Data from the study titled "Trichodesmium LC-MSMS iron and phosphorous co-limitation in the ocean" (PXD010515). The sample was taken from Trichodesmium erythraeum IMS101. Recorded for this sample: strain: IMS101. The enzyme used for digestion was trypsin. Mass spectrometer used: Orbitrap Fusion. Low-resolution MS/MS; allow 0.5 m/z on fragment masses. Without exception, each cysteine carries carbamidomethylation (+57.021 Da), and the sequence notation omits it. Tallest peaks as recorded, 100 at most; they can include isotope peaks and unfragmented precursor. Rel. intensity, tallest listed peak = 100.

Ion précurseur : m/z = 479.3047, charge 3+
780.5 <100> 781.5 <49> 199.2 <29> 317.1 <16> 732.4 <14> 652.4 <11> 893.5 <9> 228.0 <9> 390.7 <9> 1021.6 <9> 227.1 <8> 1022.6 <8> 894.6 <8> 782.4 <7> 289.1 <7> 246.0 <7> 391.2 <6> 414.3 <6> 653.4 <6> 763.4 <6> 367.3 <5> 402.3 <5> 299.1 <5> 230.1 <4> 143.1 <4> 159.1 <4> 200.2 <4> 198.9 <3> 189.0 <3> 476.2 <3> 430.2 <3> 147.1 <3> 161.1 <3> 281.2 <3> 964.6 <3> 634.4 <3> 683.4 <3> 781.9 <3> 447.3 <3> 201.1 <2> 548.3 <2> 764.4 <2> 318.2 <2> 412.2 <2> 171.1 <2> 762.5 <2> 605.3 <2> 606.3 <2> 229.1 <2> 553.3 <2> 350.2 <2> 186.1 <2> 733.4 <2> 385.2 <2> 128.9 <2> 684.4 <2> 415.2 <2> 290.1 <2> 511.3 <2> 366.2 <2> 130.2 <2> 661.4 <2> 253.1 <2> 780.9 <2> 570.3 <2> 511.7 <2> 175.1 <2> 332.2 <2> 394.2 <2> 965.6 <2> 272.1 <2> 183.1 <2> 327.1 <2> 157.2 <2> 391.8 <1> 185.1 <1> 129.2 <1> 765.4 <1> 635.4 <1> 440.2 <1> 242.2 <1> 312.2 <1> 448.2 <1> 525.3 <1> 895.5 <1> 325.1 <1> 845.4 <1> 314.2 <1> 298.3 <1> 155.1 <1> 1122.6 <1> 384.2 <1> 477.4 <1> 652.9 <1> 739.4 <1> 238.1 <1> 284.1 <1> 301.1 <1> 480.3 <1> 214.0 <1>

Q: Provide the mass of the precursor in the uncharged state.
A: (m/z − 1.00728) × 3 = 1434.892 Da.

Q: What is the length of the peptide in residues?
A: Length: 14 residues.

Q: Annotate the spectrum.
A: 147.1 [y1]; 317.1 [y3]; 159.1 [y3^2]; 414.3 [y4]; 683.4 [y6]; 780.5 [y7]; 390.7 [y7^2]; 893.5 [y8]; 447.3 [y8^2]; 964.6 [y9]; 1021.6 [y10]; 605.3 [y12^2]; 227.1 [b2]; 299.1 [y3-H2O]; 763.4 [y7-NH3]; 199.2 [a2]; 764.4 [y7-NH3 isotope]; 965.6 [y9 isotope]

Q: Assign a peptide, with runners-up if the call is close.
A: LLSTGAIPLRPGIK [firm, 99%]

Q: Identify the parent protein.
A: HAD-superfamily hydrolase, subfamily IA, variant 3 (Tery_4648, Q10VV6), residues 93 to 106.

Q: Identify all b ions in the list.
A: b2.

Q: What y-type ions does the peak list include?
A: y1, y3, y4, y6, y7, y8, y9, y10 and y12.